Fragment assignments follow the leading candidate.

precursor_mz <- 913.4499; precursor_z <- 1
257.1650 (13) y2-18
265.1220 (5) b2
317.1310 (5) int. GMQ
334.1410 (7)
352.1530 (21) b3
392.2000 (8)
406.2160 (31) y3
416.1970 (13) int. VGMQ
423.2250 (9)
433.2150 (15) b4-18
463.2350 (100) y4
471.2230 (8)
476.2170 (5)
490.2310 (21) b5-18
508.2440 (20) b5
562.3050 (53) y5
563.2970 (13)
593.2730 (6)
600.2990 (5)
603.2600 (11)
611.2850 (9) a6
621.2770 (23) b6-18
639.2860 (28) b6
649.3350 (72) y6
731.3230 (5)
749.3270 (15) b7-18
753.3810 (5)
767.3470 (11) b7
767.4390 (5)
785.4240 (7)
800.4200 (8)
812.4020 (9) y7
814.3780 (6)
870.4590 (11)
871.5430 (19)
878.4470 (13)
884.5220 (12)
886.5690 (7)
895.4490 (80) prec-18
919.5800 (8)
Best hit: TYSVGMQK 99%
Mods: none | Calculated monoisotopic mass: 912.4375 Da | Bonds covered: 7 of 7 | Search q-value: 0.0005 | Measured neutral mass: 912.443 Da | Order taken from the database: none

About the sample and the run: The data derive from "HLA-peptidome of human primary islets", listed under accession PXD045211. Species: Homo sapiens. Sample conditions: material: pancreatic islets; clinical group: non-diabetic donor; treatment: none (untreated); extract: HLA class I-bound peptides (W6/32 immunoprecipitation). The samples were not digested with a protease. Acquisition instrument: timsTOF SCP.